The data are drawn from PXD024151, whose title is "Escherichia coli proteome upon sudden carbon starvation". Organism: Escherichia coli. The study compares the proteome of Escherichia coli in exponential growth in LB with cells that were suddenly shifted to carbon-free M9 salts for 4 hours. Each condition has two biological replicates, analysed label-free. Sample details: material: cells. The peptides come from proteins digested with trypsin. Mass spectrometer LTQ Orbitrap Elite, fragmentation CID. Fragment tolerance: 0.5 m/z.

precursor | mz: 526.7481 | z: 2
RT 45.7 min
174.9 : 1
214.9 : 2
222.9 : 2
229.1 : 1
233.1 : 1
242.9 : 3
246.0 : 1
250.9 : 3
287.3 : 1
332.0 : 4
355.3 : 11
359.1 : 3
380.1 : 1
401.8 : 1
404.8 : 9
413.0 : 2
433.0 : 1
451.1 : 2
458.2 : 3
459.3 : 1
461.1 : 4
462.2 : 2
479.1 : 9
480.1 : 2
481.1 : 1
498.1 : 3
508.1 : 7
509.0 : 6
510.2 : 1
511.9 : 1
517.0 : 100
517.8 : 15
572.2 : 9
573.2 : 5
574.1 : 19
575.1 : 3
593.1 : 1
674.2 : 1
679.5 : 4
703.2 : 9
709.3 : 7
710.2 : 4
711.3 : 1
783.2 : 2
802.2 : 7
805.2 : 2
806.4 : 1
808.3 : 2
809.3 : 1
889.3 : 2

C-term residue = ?
R, arginine.

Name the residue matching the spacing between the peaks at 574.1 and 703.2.
Gap of 129.1 observed, consistent with residue mass 129.0 for glutamate (E).

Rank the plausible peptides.
#1 YSVEPNGMR	99%

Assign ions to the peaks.
574.1: y5, 703.2: y6, 802.2: y7, 250.9: b2, 479.1: b4, 332.0: b3-H2O, 461.1: b4-H2O, 222.9: a2, 451.1: a4, 480.1: b4 isotope, 575.1: y5 isotope

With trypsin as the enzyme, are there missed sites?
Missed cleavages: none.

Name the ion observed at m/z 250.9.
m/z 250.9 is labelled b2, which refers to the first 2 residues (YS), charge 1+.

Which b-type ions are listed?
b2 and b4.